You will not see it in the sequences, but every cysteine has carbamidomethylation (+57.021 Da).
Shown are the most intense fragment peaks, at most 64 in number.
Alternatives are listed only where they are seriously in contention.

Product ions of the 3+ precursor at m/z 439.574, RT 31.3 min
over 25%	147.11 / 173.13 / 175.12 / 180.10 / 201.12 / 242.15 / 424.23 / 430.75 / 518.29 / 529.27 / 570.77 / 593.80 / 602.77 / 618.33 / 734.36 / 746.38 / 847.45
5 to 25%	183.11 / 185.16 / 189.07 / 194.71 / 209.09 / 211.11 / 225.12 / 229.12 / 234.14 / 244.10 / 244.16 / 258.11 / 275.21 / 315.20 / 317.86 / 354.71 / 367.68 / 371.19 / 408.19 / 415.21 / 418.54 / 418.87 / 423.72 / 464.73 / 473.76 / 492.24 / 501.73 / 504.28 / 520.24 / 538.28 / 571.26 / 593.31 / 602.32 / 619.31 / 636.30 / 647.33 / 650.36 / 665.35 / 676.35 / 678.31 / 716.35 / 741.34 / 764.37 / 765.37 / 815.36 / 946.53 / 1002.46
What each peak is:
y1 147.11
b2-NH3 225.12
b2 242.15
y2 275.21
y6(2+) 367.68
b3 371.19
y7(2+) 424.23
y8(2+) 473.76
y4 518.29
y9(2+) 538.28
y10-H2O(2+) 593.31
y10-NH3(2+) 593.80
y10(2+) 602.32
y5 647.33
y6-H2O 716.35
y6 734.36
y7 847.45
y8 946.53
First choice: LQEVLSENEKK
Est. probability: 0.99
Close rivals: -
Formula: C56H97N15O21
Theoretical neutral mass: 1315.6983 Da
Backbone bonds with an ion: 9 of 10
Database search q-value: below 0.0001
Order not shown by the fragments: N8-E9

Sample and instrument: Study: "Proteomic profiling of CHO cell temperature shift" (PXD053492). Species sampled: Cricetulus griseus. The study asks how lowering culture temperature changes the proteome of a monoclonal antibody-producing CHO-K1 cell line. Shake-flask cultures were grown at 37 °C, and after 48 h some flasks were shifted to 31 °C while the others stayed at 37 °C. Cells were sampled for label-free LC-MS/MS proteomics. Digestion protease: trypsin. Setup: Orbitrap Eclipse, HCD.